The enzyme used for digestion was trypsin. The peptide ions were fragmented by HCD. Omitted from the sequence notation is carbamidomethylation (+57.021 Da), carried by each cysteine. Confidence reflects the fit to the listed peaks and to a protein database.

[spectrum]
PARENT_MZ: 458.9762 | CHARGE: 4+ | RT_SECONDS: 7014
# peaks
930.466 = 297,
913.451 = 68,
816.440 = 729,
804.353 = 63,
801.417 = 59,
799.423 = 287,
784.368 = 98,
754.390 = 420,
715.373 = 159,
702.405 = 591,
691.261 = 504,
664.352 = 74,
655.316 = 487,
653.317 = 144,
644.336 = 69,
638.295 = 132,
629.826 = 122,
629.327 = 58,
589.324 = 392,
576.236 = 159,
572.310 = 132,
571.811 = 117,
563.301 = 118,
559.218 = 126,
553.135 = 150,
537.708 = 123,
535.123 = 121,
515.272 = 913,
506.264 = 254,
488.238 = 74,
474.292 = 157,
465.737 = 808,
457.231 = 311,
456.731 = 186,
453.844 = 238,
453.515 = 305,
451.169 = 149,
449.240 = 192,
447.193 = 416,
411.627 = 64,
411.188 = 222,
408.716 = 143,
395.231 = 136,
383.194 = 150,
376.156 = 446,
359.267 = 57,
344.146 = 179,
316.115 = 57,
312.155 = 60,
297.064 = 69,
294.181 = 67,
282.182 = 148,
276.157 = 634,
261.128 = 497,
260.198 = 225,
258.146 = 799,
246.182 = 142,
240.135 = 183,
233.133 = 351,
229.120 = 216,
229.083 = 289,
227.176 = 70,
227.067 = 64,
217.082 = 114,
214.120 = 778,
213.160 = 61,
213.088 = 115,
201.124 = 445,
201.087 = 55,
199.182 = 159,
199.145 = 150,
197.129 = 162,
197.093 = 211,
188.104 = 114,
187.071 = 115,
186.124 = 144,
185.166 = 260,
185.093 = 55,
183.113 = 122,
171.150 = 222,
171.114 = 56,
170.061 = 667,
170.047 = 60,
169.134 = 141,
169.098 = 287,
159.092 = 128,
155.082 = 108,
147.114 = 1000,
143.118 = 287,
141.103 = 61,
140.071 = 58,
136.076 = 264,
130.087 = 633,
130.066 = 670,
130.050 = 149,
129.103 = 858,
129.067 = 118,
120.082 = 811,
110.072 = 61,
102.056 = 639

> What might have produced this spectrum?
M[Oxidation]LDAEDIVNTARPDEK
P(correct): 0.99

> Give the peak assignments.
| m/z | ion |
|---|---|
| 102.056 | Imm-E |
| 129.103 | y1-H2O |
| 130.087 | y1-NH3 |
| 147.114 | y1 |
| 197.129 | b2-CH4SO |
| 233.133 | a2 |
| 258.146 | y2-H2O |
| 261.128 | b2 |
| 276.157 | y2 |
| 312.155 | b3-CH4SO |
| 316.115 | internal DAE |
| 376.156 | b3 |
| 383.194 | b4-CH4SO |
| 408.716 | y7++ |
| 447.193 | b4 |
| 456.731 | y8-H2O++ |
| 457.231 | internal EDIV |
| 465.737 | y8++ |
| 488.238 | y4 |
| 506.264 | y9-H2O++ |
| 515.272 | y9++ |
| 563.301 | y10-NH3++ |
| 571.811 | y10++ |
| 572.310 | y10++ isotope |
| 576.236 | b5 |
| 629.327 | y11++ |
| 644.336 | y5 |
| 691.261 | b6 |
| 715.373 | y6 |
| 804.353 | b7 |
| 930.466 | y8 |